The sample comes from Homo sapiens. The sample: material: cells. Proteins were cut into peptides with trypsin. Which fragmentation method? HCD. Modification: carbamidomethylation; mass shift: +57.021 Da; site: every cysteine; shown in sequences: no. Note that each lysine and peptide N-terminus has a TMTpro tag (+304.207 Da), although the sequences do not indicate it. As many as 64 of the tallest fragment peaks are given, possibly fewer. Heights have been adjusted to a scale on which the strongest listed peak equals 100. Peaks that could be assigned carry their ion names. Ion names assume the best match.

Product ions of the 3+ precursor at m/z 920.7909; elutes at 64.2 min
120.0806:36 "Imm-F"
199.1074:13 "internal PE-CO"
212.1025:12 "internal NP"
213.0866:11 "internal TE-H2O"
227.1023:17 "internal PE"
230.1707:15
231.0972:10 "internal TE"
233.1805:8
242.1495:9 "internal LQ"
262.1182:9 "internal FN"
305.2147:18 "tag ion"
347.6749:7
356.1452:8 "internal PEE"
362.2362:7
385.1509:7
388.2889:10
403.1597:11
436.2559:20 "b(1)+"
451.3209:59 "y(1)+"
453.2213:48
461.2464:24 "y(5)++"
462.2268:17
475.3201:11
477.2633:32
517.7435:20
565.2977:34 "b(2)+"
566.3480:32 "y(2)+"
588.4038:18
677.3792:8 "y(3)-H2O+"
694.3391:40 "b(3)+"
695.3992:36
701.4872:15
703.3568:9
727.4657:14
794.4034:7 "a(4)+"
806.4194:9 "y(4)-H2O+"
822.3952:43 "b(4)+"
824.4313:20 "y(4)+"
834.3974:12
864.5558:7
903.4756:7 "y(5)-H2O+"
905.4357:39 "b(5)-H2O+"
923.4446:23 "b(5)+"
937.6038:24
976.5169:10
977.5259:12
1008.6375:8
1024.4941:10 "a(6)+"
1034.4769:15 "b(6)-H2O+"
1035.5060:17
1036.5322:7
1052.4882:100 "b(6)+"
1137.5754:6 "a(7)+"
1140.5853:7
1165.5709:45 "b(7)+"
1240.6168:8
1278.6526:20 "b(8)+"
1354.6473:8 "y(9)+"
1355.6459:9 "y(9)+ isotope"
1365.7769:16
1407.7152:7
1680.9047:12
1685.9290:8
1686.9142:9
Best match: MEEQTEILQN(+0.98)GFNPEEDK (prob. 65%); MEEQTEILQNGFN(+0.98)PEEDK (prob. 30%)
The site of the modification is ambiguous.
From protein: Nucleolar protein 11 (NOL11, Q9H8H0)
Location: 539-556
Taxon: Homo sapiens